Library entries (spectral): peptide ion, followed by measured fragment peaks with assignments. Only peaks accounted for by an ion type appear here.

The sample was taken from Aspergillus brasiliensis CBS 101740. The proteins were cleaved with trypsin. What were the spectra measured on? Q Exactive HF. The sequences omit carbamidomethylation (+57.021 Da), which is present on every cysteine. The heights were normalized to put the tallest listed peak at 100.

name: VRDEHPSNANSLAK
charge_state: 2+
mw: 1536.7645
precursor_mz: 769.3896
productMz: [129.102, 130.086, 147.113, 200.140, 218.150, 239.150, 256.175, 331.235, 371.203, 418.265, 500.251, 503.737, 532.309, 560.762, 595.273, 604.276, 609.310, 637.307, 651.812, 660.817, 696.339, 760.383, 760.880, 803.380, 901.470, 935.435, 1120.510, 1189.535, 1207.562, 1292.636, 1320.625, 1391.666]
intensity: [29.5, 13.5, 18.7, 13.1, 40.0, 12.7, 9.8, 12.5, 19.6, 13.7, 33.0, 29.5, 11.2, 42.5, 100.0, 92.8, 12.3, 93.1, 44.6, 34.9, 49.2, 24.0, 57.3, 12.2, 37.1, 12.0, 17.7, 12.6, 9.0, 10.9, 24.5, 15.2]
annotation: ["y1-H2O", "y1-NH3", "y1", "y2-H2O", "y2", "b2-NH3", "b2", "y3", "b3", "y4", "b4", "b9++", "y5", "b10++", "b11-H2O++", "b11++", "a5", "b5", "b12-H2O++", "b12++", "b13++", "precursor-H2O++", "precursor-NH3++", "b7-H2O", "y9", "b8", "b10", "b11-H2O", "b11", "a12", "b12", "b13"]
Probability: 99%